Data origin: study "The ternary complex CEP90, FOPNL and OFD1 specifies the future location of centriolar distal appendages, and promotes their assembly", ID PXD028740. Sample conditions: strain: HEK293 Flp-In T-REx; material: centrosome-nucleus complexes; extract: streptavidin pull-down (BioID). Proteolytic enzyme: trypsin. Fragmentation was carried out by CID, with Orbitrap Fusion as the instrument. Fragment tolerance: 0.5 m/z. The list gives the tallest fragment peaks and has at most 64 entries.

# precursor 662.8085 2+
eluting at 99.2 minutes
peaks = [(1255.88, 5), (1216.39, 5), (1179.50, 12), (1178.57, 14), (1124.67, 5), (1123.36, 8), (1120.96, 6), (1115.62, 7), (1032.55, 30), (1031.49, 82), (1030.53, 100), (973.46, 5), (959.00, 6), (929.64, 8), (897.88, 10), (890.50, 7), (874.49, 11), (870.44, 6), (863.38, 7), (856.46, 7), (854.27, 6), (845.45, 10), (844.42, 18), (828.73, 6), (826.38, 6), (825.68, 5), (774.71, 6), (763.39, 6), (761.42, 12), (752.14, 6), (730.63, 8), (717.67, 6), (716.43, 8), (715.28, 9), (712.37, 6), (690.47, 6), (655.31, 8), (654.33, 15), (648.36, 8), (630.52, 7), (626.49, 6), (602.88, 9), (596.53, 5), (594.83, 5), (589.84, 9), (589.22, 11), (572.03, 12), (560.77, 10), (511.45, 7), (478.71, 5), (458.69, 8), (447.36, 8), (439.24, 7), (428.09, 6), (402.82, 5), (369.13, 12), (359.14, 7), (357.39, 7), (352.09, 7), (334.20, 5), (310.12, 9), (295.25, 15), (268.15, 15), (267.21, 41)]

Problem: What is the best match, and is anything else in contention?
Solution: FFGEEYLEYK - near certain, 99%

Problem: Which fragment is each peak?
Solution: a2 (267.21) | b2 (295.25) | y2 (310.12) | b3-H2O (334.20) | b3 (352.09) | y3 (439.24) | y9²⁺ (589.22) | y5 (715.28) | y6-H2O (826.38) | y6 (844.42) | y6 M+1 (845.45) | y7 (973.46) | y8 (1030.53) | y8 M+1 (1031.49) | b9 (1178.57) | b9 M+1 (1179.50)

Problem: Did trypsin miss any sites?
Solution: None.